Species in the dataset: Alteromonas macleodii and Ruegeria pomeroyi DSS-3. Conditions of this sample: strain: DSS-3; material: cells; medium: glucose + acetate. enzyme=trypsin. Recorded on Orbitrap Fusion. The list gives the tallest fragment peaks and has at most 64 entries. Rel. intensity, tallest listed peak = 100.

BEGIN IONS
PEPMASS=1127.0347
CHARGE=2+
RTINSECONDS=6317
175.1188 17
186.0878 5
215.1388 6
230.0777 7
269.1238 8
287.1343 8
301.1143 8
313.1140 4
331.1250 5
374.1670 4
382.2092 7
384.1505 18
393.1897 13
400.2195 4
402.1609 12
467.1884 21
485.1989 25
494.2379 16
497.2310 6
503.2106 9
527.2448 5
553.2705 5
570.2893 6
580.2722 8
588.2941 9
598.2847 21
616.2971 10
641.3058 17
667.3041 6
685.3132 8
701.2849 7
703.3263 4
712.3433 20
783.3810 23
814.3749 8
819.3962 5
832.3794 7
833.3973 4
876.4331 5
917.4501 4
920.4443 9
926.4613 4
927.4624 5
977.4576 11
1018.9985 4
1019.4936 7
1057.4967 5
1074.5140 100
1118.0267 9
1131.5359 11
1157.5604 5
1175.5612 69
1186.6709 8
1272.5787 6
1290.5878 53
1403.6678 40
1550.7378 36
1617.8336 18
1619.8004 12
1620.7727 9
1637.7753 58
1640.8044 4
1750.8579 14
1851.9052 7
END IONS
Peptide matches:
1) TDGGATLSFLDTPGHAAFTSMR 0.99
Modifications: none; Formula: C97H149N27O33S; Matched intensity: 81%; Backbone bonds with an ion: 18 of 21; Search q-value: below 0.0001; Source protein: Translation initiation factor IF-2 (infB, Q5LWL4); Protein positions: 378-399; Neutral mass: 2252.055 Da; Order taken from the database: T1-D2, S20-M21
Fragment annotation: y1 = 175.1188 | internal GGA = 186.0878 | internal TL = 215.1388 | internal DGG = 230.0777 | internal GGAT = 287.1343 | internal DGGA = 301.1143 | b4-H2O = 313.1140 | b4 = 331.1250 | a5 = 374.1670 | b5-H2O = 384.1505 | y3 = 393.1897 | b5 = 402.1609 | b6-H2O = 485.1989 | y4 = 494.2379 | b6 = 503.2106 | a7 = 588.2941 | b7-H2O = 598.2847 | b7 = 616.2971 | y5 = 641.3058 | b8-H2O = 685.3132 | b8 = 703.3263 | y6 = 712.3433 | y7 = 783.3810 | y15++ = 819.3962 | b9-H2O = 832.3794 | y17-H2O++ = 917.4501 | y8 = 920.4443 | y17++ = 926.4613 | y9 = 977.4576 | y20++ = 1018.9985 | y20++ 13C = 1019.4936 | y10-NH3 = 1057.4967 | y10 = 1074.5140 | p-H2O++ = 1118.0267 | y11-H2O = 1157.5604 | y11 = 1175.5612 | y12-H2O = 1272.5787 | y12 = 1290.5878 | y13 = 1403.6678 | y14 = 1550.7378 | y15 = 1637.7753 | y16 = 1750.8579 | y17 = 1851.9052